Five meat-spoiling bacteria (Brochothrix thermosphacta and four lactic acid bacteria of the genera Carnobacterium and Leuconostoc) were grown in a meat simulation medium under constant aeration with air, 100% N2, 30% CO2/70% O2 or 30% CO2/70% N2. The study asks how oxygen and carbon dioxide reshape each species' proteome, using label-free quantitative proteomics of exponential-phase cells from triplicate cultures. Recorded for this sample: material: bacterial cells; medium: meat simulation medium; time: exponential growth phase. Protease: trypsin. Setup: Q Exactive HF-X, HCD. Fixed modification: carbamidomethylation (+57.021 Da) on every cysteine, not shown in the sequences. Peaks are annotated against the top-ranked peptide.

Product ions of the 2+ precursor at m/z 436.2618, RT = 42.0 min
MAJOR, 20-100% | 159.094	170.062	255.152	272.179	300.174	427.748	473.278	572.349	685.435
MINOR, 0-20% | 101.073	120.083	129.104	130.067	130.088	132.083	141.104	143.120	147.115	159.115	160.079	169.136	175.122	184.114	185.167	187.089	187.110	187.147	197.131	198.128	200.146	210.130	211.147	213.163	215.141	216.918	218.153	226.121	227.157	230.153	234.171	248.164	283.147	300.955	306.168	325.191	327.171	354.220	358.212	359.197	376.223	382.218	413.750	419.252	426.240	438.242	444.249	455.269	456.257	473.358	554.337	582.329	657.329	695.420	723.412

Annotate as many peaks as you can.
147.115 -> y1 +K, 248.164 -> y2 +T, 376.223 -> y3 +Q, 473.278 -> y4 +P, 572.349 -> y5 +V, 685.435 -> y6 +I, 300.174 -> b2 +WI, 129.104 -> y1-H2O, 130.088 -> y1-NH3, 230.153 -> y2-H2O, 358.212 -> y3-H2O, 359.197 -> y3-NH3, 455.269 -> y4-H2O, 554.337 -> y5-H2O, 272.179 -> a2, 427.748 -> prec-NH3++, 169.136 -> int. VP-CO, 185.167 -> int. IV-CO, 197.131 -> int. VP, 198.128 -> int. PQ-CO, 213.163 -> int. IV, 226.121 -> int. PQ, 325.191 -> int. VPQ, 327.171 -> int. PQT, 426.240 -> int. VPQT, 101.073 -> imm Q, 159.094 -> imm W

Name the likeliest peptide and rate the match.
WIVPQTK
Estimated probability: 99%

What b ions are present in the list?
b2.

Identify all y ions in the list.
y1, y2, y3, y4, y5 and y6.

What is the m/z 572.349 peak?
Peak at m/z 572.349, assigned y5: the last 5 residues (VPQTK), charge 1+.